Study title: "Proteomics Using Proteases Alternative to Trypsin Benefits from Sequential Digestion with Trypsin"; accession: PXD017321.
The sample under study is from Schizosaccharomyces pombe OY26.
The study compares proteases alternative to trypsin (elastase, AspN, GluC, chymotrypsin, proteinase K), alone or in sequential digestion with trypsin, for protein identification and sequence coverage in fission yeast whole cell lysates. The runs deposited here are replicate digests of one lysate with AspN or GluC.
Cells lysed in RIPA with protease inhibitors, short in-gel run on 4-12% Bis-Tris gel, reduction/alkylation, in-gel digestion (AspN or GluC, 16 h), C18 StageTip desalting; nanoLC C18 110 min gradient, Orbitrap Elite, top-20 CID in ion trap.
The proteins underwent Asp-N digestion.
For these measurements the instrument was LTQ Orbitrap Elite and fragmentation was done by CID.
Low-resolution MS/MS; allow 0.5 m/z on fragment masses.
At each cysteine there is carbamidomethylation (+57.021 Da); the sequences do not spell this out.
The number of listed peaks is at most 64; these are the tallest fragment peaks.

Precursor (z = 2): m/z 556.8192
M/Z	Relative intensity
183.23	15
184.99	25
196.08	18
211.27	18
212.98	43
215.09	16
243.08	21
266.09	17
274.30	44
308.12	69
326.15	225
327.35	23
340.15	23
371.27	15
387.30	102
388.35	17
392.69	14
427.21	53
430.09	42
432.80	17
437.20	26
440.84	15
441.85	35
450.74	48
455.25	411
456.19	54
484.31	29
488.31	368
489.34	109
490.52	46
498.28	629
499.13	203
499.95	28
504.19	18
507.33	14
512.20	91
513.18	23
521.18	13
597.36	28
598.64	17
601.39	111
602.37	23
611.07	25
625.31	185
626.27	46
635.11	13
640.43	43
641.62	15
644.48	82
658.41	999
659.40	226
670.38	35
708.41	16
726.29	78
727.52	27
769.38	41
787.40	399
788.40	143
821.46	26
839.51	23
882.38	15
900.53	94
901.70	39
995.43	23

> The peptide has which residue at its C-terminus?
Valine, i.e. V.

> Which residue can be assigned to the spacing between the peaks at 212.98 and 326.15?
Observed difference: 113.17. Matching residue: leucine or isoleucine (L/I). Residue mass: 113.08.

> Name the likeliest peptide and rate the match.
DPLEGLTLRV (99%)

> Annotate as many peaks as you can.
184.99 is a2, 212.98 is b2, 274.30 is y2, 308.12 is b3-H2O, 326.15 is b3, 387.30 is y3, 388.35 is y3 iso1, 427.21 is a4, 437.20 is b4-H2O, 450.74 is y8++, 455.25 is b4, 456.19 is b4 iso1, 484.31 is a5, 488.31 is y4, 489.34 is y4 iso1, 498.28 is b9++, 512.20 is b5, 513.18 is b5 iso1, 597.36 is a6, 601.39 is y5, 602.37 is y5 iso1, 625.31 is b6, 626.27 is b6 iso1, 640.43 is y6-H2O, 641.62 is y6-H2O iso1, 658.41 is y6, 659.40 is y6 iso1, 726.29 is b7, 769.38 is y7-H2O, 787.40 is y7, 788.40 is y7 iso1, 821.46 is b8-H2O, 839.51 is b8, 900.53 is y8, 901.70 is y8 iso1, 995.43 is b9

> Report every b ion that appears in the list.
b2, b3, b4, b5, b6, b7, b8 and b9.

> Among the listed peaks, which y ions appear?
y2, y3, y4, y5, y6, y7 and y8.

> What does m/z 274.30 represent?
m/z 274.30 is assigned as y2, that is, the last 2 residues (RV), charge 1+.